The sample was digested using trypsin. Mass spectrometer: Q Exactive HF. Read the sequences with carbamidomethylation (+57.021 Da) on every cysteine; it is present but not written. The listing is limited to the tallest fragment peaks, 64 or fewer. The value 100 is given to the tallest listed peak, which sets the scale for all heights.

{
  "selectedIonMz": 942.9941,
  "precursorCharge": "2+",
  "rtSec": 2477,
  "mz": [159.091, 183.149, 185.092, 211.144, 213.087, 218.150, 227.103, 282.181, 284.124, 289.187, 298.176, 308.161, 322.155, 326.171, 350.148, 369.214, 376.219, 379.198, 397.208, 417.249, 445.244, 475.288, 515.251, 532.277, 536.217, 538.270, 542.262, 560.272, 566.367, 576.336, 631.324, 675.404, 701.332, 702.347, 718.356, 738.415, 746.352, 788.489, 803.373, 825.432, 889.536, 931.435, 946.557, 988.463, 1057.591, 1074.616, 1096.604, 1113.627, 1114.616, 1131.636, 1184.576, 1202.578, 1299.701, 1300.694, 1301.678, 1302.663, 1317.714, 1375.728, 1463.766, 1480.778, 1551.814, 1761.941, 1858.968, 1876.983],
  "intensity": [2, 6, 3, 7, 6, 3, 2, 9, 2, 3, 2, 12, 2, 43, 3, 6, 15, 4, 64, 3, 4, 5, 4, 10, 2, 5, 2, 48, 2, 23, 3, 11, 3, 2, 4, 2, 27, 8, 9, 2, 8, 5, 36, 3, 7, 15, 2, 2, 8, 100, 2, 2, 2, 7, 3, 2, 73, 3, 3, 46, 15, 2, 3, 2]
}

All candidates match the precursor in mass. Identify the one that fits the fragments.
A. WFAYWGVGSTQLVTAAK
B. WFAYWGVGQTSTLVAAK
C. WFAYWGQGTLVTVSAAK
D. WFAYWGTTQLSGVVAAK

The answer is C. Totals of matched b and y ions: 7 for A, 7 for B, 14 for C and 7 for D.

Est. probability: 0.90
Explained peaks: 159.09 [immonium W]; 218.15 [y2]; 289.19 [y3]; 322.16 [internal-YW-CO]; 350.15 [internal-YW]; 376.22 [y4]; 475.29 [y5]; 576.34 [y6]; 675.40 [y7]; 788.49 [y8]; 889.54 [y9]; 946.56 [y10]; 1057.59 [y11-NH3]; 1074.62 [y11]; 1113.63 [y12-H2O]; 1114.62 [y12-NH3]; 1131.64 [y12]; 1299.70 [y13-H2O]; 1300.69 [y13-NH3]; 1317.71 [y13]; 1463.77 [y14-NH3]; 1480.78 [y14]; 1551.81 [y15]